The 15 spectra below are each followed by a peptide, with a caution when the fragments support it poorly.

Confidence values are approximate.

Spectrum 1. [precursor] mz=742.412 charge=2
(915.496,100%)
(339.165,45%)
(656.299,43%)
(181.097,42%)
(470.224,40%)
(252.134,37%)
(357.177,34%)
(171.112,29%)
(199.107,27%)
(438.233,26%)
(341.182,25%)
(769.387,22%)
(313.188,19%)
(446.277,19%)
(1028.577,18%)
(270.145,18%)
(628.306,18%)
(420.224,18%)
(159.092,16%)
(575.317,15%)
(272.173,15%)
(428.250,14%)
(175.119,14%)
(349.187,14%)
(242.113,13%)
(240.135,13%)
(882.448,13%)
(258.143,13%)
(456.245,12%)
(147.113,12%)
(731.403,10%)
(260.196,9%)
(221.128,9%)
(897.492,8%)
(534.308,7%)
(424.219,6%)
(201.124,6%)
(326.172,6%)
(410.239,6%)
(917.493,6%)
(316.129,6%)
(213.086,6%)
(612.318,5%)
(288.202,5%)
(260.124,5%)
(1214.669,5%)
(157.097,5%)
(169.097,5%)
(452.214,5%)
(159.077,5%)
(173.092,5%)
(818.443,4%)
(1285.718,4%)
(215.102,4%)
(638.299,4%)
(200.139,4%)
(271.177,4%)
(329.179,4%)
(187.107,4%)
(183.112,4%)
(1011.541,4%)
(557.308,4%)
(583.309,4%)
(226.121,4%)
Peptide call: PTASVIPSGVEWIK (confidence 0.99)
Peaks accounted for: [(147.113, "y1"), (157.097, "internal-GV"), (159.077, "internal-AS"), (159.092, "imm. W"), (169.097, "internal-SV-H2O"), (171.112, "a2"), (173.092, "internal-TA"), (181.097, "b2-H2O"), (187.107, "internal-SV"), (199.107, "b2"), (240.135, "internal-ASV-H2O"), (242.113, "internal-PSG"), (252.134, "b3-H2O"), (258.143, "internal-ASV"), (260.124, "internal-TAS"), (260.196, "y2"), (270.145, "b3"), (316.129, "internal-EW"), (329.179, "a4"), (339.165, "b4-H2O"), (341.182, "internal-PSGV"), (357.177, "b4"), (428.250, "a5"), (438.233, "b5-H2O"), (446.277, "y3"), (456.245, "b5"), (470.224, "internal-PSGVE"), (557.308, "y4-H2O"), (575.317, "y4"), (656.299, "internal-PSGVEW"), (731.403, "y6"), (818.443, "y7"), (897.492, "y8-H2O"), (915.496, "y8"), (1011.541, "y9-NH3"), (1028.577, "y9"), (1214.669, "y11"), (1285.718, "y12")]

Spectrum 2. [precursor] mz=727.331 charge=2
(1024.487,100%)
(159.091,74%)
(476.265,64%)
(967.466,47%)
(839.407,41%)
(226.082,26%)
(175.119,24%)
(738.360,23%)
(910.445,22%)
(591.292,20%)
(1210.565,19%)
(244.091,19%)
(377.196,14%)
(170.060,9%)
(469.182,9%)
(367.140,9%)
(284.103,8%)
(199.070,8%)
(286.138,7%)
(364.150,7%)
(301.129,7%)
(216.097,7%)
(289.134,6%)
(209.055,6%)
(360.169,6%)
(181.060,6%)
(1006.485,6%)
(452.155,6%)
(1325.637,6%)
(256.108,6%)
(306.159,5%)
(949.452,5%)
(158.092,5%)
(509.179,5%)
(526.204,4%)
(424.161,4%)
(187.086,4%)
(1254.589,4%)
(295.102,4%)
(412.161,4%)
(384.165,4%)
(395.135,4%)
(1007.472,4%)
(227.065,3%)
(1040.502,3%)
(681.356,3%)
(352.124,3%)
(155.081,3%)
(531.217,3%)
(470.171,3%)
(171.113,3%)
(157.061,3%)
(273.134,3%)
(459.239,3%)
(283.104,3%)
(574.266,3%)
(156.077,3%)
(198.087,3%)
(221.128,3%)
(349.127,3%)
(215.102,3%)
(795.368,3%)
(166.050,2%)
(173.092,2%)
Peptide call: ENWGGATFDVAMR (confidence 0.99)
Peaks accounted for: [(155.081, "internal-AT-H2O"), (158.092, "y1-NH3"), (159.091, "imm. W"), (171.113, "internal-VA"), (173.092, "internal-AT"), (175.119, "y1"), (215.102, "internal-DV"), (216.097, "a2"), (226.082, "b2-H2O"), (227.065, "b2-NH3"), (244.091, "b2"), (273.134, "internal-NW-CO"), (286.138, "internal-DVA"), (289.134, "y2-NH3"), (301.129, "internal-NW"), (306.159, "y2"), (360.169, "y3-NH3"), (364.150, "internal-TFD"), (377.196, "y3"), (412.161, "b3-H2O"), (459.239, "y4-NH3"), (469.182, "b4-H2O"), (470.171, "b4-NH3"), (476.265, "y4"), (526.204, "b5-H2O"), (574.266, "y5-NH3"), (591.292, "y5"), (738.360, "y6"), (839.407, "y7"), (910.445, "y8"), (949.452, "y9-H2O"), (967.466, "y9"), (1006.485, "y10-H2O"), (1024.487, "y10"), (1210.565, "y11")]

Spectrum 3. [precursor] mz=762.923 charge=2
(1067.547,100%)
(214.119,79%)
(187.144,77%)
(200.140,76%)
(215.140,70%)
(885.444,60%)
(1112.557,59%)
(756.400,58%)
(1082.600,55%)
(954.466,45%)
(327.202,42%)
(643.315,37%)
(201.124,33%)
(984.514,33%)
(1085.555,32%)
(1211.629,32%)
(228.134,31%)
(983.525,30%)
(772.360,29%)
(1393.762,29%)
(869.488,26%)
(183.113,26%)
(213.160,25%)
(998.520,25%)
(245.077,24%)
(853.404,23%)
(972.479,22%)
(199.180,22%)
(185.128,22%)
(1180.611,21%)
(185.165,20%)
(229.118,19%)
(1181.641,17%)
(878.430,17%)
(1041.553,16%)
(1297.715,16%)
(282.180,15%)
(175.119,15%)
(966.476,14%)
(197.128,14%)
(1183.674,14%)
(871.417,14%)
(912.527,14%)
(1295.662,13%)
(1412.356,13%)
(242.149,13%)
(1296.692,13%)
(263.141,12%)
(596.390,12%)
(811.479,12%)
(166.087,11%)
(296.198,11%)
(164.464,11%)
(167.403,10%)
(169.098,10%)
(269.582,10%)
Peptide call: SLLERGQQLGVEVP (confidence 0.70)
Peaks accounted for: [(183.113, "b2-H2O"), (197.128, "y2-H2O"), (201.124, "b2"), (215.140, "y2"), (296.198, "b3-H2O"), (869.488, "y8"), (1082.600, "b10"), (1181.641, "b11"), (1211.629, "y11")]

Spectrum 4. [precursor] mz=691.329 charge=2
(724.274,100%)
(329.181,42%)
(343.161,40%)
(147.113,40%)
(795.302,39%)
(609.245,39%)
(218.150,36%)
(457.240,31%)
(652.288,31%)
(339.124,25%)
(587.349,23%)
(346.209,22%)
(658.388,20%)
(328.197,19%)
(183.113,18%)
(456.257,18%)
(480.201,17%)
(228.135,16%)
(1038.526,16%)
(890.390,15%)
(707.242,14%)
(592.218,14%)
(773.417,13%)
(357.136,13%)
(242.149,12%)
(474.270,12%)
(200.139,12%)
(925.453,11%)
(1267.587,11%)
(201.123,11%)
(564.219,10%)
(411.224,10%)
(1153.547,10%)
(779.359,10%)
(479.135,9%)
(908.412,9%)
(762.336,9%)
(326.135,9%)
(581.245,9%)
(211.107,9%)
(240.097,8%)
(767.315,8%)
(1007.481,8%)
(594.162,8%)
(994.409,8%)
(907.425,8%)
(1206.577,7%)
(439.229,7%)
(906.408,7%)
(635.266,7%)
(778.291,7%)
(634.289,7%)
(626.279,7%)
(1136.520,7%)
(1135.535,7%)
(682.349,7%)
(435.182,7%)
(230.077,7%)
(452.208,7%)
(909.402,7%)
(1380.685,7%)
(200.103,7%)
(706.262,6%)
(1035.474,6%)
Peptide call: LNDLEDALQQAK, carrying an aluminium ion in place of three protons (+23.958 Da) at an undetermined site (confidence 0.90)
Peaks accounted for: [(147.113, "y1"), (200.103, "internal-QA"), (200.139, "a2"), (201.123, "y2-NH3"), (211.107, "b2-NH3"), (218.150, "y2"), (228.135, "b2"), (230.077, "internal-ND"), (242.149, "internal-LQ"), (326.135, "b3-NH3"), (328.197, "y3-H2O"), (329.181, "y3-NH3"), (343.161, "b3"), (346.209, "y3"), (456.257, "y4-H2O"), (457.240, "y4-NH3"), (474.270, "y4"), (587.349, "y5"), (592.218, "b5-NH3"), (609.245, "b5"), (626.279, "y11-NH3 2+"), (658.388, "y6"), (706.262, "b6-H2O"), (707.242, "b6-NH3"), (724.274, "b6"), (767.315, "a7"), (773.417, "y7"), (778.291, "b7-NH3"), (795.302, "b7"), (890.390, "b8-H2O"), (908.412, "y8-H2O"), (1136.520, "y10-H2O")]

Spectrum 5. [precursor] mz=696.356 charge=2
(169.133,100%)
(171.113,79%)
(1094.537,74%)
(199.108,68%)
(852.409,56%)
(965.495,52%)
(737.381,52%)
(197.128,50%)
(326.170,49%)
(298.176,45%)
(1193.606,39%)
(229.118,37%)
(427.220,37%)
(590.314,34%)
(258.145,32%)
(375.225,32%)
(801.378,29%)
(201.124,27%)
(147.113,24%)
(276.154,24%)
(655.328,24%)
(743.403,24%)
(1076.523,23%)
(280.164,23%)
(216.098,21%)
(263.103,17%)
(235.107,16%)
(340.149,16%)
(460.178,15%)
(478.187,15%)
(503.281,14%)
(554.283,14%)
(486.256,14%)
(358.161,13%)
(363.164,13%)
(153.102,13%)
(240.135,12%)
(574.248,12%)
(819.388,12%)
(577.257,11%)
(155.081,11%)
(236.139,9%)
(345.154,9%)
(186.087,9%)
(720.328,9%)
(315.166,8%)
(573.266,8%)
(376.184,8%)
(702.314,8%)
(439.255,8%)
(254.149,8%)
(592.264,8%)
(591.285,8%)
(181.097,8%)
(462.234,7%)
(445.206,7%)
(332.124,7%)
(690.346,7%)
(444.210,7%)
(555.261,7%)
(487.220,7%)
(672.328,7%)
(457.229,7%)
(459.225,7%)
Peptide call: KEGFKEVSDHSK picked at isotope +1 (confidence 0.65)
Peaks accounted for: [(147.113, "y1"), (240.135, "b2-H2O"), (258.145, "b2"), (315.166, "b3"), (445.206, "b4-NH3"), (462.234, "b4"), (573.266, "y5"), (672.328, "y6"), (801.378, "y7"), (1076.523, "y9")]

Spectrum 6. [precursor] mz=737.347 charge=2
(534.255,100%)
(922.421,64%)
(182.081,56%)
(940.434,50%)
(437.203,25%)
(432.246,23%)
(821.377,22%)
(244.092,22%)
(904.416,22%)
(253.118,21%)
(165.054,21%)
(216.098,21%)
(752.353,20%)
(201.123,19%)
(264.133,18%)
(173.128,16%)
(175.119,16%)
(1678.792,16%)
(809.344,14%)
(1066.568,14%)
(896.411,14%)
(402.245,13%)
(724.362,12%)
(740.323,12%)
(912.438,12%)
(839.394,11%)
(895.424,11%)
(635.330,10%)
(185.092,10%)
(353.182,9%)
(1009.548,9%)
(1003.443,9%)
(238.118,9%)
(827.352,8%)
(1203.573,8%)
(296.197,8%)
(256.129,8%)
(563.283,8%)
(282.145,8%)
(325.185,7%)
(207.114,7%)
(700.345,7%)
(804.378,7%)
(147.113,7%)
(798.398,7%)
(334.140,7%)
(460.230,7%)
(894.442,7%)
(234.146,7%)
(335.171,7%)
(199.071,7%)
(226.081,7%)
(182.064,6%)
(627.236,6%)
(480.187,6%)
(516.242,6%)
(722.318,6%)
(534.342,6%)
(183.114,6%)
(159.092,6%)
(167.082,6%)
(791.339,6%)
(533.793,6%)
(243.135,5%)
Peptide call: LSLEGDHSTPPSAY (confidence 0.99)
Peaks accounted for: [(167.082, "internal-PS-H2O"), (173.128, "a2"), (182.081, "y1"), (183.114, "b2-H2O"), (185.092, "internal-PS"), (201.123, "b2"), (238.118, "internal-PSA-H2O"), (243.135, "internal-LE"), (253.118, "y2"), (256.129, "internal-PSA"), (264.133, "internal-PPS-H2O"), (282.145, "internal-PPS"), (296.197, "b3-H2O"), (353.182, "internal-PPSA"), (437.203, "y4"), (516.242, "y5-H2O"), (534.255, "y5"), (724.362, "a7"), (752.353, "b7"), (821.377, "b8-H2O"), (839.394, "b8"), (912.438, "a9"), (922.421, "b9-H2O"), (940.434, "b9")]

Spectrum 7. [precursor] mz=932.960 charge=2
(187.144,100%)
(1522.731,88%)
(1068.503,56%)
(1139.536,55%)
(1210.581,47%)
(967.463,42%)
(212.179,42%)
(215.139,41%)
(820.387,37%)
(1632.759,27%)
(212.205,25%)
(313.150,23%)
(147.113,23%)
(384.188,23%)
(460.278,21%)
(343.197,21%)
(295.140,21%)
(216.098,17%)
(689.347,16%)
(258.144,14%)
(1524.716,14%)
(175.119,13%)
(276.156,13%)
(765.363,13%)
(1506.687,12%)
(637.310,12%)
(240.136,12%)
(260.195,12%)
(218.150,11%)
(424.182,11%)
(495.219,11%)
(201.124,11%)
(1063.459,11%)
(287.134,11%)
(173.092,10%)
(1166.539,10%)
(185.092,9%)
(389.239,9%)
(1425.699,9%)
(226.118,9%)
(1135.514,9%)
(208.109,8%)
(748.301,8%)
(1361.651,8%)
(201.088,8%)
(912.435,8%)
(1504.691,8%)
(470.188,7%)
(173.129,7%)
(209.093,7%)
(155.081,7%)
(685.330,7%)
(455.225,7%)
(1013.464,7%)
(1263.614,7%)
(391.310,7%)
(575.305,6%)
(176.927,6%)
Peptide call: TIQPSQAATFMNDAIEK (confidence 0.99)
Peaks accounted for: [(147.113, "y1"), (155.081, "internal-AT-H2O"), (173.092, "internal-AT"), (185.092, "internal-PS"), (187.144, "a2"), (215.139, "b2"), (216.098, "internal-SQ"), (226.118, "internal-QP"), (258.144, "y2-H2O"), (276.156, "y2"), (287.134, "internal-SQA"), (295.140, "internal-QPS-H2O"), (313.150, "internal-QPS"), (343.197, "b3"), (384.188, "internal-PSQA"), (389.239, "y3"), (455.225, "internal-PSQAA"), (460.278, "y4"), (575.305, "y5"), (689.347, "y6"), (820.387, "y7"), (967.463, "y8"), (1068.503, "y9"), (1139.536, "y10"), (1210.581, "y11"), (1522.731, "y14"), (1632.759, "y15-H2O")]

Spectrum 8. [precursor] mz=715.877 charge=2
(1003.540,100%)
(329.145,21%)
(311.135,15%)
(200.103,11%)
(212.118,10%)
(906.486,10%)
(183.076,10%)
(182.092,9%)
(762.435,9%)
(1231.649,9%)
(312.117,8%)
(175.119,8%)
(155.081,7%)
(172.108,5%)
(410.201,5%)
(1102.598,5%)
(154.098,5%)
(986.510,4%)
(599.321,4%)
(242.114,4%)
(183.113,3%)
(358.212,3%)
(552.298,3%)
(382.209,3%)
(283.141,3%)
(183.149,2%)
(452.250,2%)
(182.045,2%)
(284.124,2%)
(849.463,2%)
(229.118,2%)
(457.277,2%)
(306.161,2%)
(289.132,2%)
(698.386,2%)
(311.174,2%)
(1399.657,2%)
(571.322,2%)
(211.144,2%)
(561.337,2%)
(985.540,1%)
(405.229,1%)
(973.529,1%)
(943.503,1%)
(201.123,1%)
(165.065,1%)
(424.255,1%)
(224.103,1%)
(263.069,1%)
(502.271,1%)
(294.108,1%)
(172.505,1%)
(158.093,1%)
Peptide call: QAEVPGSPIFVMR (confidence 0.99)
Peaks accounted for: [(155.081, "internal-PG"), (158.093, "y1-NH3"), (172.108, "a2"), (175.119, "y1"), (182.092, "b2-H2O"), (183.076, "b2-NH3"), (183.149, "internal-PI-CO"), (200.103, "b2"), (201.123, "internal-EV-CO"), (211.144, "internal-PI"), (224.103, "internal-PGS-H2O"), (229.118, "internal-EV"), (242.114, "internal-PGS"), (289.132, "y2-NH3"), (306.161, "y2"), (311.135, "b3-H2O"), (312.117, "b3-NH3"), (329.145, "b3"), (358.212, "internal-PIF"), (405.229, "y3"), (410.201, "b4-H2O"), (452.250, "internal-PGSPI"), (457.277, "internal-PIFV"), (502.271, "y9 2+"), (552.298, "y4"), (599.321, "internal-PGSPIF"), (762.435, "y6"), (849.463, "y7"), (906.486, "y8"), (985.540, "y9-H2O"), (986.510, "y9-NH3"), (1003.540, "y9"), (1102.598, "y10"), (1231.649, "y11")]

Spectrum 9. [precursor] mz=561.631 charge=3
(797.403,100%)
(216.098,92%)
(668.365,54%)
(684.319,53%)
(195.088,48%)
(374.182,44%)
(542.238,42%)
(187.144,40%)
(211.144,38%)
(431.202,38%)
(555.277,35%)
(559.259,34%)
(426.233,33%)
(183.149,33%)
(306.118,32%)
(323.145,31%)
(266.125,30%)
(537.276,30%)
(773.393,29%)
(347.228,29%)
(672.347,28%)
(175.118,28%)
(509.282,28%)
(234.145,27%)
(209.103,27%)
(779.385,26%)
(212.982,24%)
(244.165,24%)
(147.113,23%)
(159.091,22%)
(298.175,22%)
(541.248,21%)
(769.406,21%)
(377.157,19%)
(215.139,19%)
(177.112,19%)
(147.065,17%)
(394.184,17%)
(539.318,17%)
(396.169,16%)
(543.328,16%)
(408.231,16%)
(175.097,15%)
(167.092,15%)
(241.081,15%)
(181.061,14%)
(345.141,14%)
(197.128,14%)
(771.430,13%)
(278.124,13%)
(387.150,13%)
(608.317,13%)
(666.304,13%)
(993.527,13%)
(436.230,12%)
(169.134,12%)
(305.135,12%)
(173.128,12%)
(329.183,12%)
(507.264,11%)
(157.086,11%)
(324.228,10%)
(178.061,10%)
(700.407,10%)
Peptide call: IPLSQEEITLQGHAF (confidence 0.99)
Peaks accounted for: [(183.149, "a2"), (211.144, "b2"), (266.125, "internal-GHA"), (298.175, "internal-PLS"), (323.145, "internal-QGH"), (324.228, "b3"), (329.183, "internal-LSQ"), (345.141, "internal-SQE"), (374.182, "y3"), (387.150, "internal-QEE"), (394.184, "internal-QGHA"), (426.233, "internal-PLSQ"), (431.202, "y4"), (436.230, "internal-LQGH"), (539.318, "b5"), (542.238, "y5-NH3"), (555.277, "internal-PLSQE"), (559.259, "y5"), (668.365, "b6"), (672.347, "y6"), (684.319, "internal-PLSQEE"), (769.406, "a7"), (773.393, "y7"), (779.385, "b7-H2O"), (797.403, "b7"), (993.527, "b9-H2O")]

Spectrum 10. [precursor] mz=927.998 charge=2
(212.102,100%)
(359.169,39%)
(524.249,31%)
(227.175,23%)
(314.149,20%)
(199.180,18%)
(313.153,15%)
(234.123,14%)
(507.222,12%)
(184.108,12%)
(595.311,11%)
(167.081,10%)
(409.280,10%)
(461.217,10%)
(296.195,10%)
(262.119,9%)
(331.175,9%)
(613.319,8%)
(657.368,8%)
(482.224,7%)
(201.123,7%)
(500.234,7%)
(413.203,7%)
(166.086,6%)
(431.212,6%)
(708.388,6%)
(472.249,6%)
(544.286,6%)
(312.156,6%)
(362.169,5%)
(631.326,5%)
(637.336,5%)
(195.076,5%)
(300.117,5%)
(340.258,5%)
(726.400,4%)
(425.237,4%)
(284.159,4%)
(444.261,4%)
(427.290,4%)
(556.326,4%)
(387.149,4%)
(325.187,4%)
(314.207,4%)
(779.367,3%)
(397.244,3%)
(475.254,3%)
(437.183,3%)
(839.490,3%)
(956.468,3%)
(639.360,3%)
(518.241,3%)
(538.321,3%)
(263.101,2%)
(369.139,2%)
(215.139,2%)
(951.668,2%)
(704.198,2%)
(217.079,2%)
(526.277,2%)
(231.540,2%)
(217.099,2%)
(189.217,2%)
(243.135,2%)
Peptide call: LILSETSIFDVLPNFF (confidence 0.99)
Peaks accounted for: [(166.086, "y1"), (199.180, "a2"), (227.175, "b2"), (296.195, "internal-ILS-H2O"), (313.153, "y2"), (314.207, "internal-ILS"), (325.187, "internal-LPN"), (340.258, "b3"), (359.169, "internal-PNF"), (362.169, "internal-FDV"), (409.280, "b4-H2O"), (425.237, "internal-DVLP"), (427.290, "b4"), (431.212, "internal-LSET"), (475.254, "internal-IFDV"), (507.222, "y4-NH3"), (524.249, "y4"), (538.321, "b5-H2O"), (637.336, "y5"), (726.400, "b7-H2O"), (839.490, "b8-H2O")]

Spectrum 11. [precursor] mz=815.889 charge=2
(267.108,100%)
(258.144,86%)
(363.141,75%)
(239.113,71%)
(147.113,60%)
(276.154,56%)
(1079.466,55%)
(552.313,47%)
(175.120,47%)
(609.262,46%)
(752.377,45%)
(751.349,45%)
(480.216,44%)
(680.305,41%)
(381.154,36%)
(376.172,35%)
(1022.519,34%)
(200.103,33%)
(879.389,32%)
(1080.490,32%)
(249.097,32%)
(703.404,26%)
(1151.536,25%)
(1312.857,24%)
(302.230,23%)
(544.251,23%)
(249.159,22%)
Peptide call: HENVEAAQAEYIEK (confidence 0.99)
Peaks accounted for: [(147.113, "y1"), (200.103, "internal-AQ"), (239.113, "a2"), (249.097, "b2-H2O"), (258.144, "y2-H2O"), (267.108, "b2"), (276.154, "y2"), (363.141, "b3-H2O"), (376.172, "b7 2+"), (381.154, "b3"), (480.216, "b4"), (552.313, "y4"), (609.262, "b5"), (680.305, "b6"), (751.349, "b7"), (752.377, "y6"), (879.389, "b8"), (1022.519, "y9"), (1079.466, "b10"), (1151.536, "y10")]

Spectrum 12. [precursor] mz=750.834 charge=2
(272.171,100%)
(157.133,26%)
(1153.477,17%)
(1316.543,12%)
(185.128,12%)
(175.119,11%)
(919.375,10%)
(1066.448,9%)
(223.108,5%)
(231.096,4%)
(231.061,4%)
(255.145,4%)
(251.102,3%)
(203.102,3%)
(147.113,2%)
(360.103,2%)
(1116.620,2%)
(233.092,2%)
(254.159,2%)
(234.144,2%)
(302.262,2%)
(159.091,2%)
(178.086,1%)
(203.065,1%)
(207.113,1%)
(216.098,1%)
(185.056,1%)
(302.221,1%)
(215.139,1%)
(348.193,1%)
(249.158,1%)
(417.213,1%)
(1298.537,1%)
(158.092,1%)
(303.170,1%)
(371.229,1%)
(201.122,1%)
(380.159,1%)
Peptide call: LAYSNGKDDEQNF (confidence 0.80)
Peaks accounted for: [(157.133, "a2"), (185.128, "b2"), (348.193, "b3"), (360.103, "internal-DDE"), (417.213, "b4-H2O"), (1066.448, "y9"), (1153.477, "y10"), (1298.537, "y11-H2O"), (1316.543, "y11")]

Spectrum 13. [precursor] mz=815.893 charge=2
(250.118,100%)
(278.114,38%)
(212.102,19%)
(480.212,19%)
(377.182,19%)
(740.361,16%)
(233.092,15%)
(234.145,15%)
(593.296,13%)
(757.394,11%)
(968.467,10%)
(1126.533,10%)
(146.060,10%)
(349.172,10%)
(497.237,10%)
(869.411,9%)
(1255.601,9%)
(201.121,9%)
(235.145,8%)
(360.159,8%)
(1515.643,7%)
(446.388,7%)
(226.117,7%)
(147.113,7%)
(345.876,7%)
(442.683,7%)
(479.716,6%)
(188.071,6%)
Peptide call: NYVGAGTVEFIMDSK (confidence 0.99)
Peaks accounted for: [(147.113, "y1"), (201.121, "internal-TV"), (234.145, "y2"), (250.118, "a2"), (278.114, "b2"), (349.172, "y3"), (360.159, "b3-NH3"), (377.182, "b3"), (480.212, "y4"), (593.296, "y5"), (740.361, "y6"), (869.411, "y7"), (968.467, "y8"), (1126.533, "y10")]

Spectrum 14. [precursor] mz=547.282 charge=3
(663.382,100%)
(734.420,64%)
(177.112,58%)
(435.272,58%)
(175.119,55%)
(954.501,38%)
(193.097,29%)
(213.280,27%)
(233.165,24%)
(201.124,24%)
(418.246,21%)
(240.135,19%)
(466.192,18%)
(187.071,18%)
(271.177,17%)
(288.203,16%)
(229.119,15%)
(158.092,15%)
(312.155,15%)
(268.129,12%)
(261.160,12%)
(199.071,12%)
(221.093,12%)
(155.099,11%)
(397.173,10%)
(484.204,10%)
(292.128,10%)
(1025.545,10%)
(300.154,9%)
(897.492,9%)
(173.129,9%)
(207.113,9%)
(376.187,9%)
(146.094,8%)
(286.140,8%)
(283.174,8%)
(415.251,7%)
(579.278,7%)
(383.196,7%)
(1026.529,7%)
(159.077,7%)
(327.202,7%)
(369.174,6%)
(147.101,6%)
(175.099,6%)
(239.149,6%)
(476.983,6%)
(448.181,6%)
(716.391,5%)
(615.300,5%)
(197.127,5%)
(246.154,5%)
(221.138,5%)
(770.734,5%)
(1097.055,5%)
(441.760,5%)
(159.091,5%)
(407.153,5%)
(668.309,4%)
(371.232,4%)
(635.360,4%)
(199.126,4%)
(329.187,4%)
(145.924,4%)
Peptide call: EGVESLAGYADIFLR (confidence 0.99)
Peaks accounted for: [(158.092, "y1-NH3"), (159.077, "a2"), (173.129, "internal-SL-CO"), (175.119, "y1"), (187.071, "b2"), (193.097, "internal-GY-CO"), (201.124, "internal-SL"), (221.093, "internal-GY"), (229.119, "internal-VE"), (233.165, "internal-IF-CO"), (261.160, "internal-IF"), (268.129, "b3-H2O"), (271.177, "y2-NH3"), (286.140, "b3"), (288.203, "y2"), (292.128, "internal-AGY"), (300.154, "internal-ADI"), (376.187, "internal-DIF"), (397.173, "b4-H2O"), (407.153, "internal-GYAD"), (418.246, "y3-NH3"), (435.272, "y3"), (484.204, "b5-H2O"), (615.300, "b6"), (663.382, "y5"), (734.420, "y6"), (954.501, "y8"), (1025.545, "y9")]

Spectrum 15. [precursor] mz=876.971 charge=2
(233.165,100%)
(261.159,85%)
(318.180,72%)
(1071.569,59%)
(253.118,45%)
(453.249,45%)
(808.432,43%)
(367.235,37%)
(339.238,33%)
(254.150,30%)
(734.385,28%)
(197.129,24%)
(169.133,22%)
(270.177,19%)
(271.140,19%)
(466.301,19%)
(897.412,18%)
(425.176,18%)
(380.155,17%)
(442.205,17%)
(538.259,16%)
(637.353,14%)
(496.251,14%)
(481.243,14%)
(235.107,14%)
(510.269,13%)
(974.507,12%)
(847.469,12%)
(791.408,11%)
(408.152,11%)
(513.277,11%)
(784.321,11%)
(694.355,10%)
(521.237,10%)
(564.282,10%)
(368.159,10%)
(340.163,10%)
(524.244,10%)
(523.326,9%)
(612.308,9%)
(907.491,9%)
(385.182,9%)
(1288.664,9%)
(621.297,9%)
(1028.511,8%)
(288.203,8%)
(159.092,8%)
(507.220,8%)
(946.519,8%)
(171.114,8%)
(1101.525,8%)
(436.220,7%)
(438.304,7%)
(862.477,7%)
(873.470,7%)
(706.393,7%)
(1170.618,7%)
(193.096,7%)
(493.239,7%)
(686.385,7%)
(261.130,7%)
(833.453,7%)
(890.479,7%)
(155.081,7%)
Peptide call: IFGYPVGIVGNNGVLFS (confidence 0.85)
Peaks accounted for: [(233.165, "a2"), (235.107, "y2-H2O"), (253.118, "y2"), (254.150, "internal-PVG"), (261.159, "b2"), (271.140, "internal-VGN"), (318.180, "b3"), (367.235, "internal-PVGI"), (368.159, "internal-FGY"), (385.182, "internal-VGNN"), (453.249, "a4"), (466.301, "internal-PVGIV"), (481.243, "b4"), (523.326, "internal-PVGIVG"), (706.393, "a7"), (734.385, "b7"), (847.469, "b8"), (1288.664, "b13")]

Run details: Source organism: Homo sapiens. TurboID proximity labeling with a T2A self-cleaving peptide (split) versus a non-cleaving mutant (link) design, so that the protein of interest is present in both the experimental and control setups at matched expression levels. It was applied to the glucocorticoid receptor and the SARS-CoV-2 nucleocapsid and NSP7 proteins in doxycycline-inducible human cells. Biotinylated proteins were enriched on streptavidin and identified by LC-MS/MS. Proteolytic enzyme: trypsin. Spectra from Q Exactive HF. Where isotope peaks gave a fragment's charge, it was converted to its singly charged m/z.